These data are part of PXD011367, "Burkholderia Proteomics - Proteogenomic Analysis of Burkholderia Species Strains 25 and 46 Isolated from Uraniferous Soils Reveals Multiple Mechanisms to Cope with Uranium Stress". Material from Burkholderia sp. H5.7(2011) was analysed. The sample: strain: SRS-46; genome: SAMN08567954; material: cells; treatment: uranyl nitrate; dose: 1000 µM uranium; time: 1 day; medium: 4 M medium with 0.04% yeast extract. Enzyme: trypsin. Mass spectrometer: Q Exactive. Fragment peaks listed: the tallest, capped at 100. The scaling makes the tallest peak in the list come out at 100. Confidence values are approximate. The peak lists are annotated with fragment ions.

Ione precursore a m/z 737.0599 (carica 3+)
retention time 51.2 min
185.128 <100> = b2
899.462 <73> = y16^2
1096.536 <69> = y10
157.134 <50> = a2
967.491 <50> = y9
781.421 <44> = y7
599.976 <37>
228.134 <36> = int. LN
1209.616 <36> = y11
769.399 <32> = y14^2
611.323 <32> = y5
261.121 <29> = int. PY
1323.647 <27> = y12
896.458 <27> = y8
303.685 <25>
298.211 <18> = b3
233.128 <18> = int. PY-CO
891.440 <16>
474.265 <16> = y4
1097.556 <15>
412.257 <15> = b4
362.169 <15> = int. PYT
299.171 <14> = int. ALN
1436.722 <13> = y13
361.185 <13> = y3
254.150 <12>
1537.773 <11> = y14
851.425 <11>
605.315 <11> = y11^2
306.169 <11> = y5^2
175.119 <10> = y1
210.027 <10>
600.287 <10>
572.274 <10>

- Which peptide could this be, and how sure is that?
  IALNPYTLNLEADGIHLGER - 99%

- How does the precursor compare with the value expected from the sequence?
  The m/z should be 737.0586 in theory, so the error is +1.8 ppm.

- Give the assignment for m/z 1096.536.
  Ion: y10. m/z: 1096.536. Corresponds to the last 10 residues (EADGIHLGER), charge 1+.

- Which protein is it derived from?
  AsmA family protein (DM43_2210, A0AA89CAF9, Burkholderia cepacia), residues 72 to 91 (not unique: other genes encoding it, 14).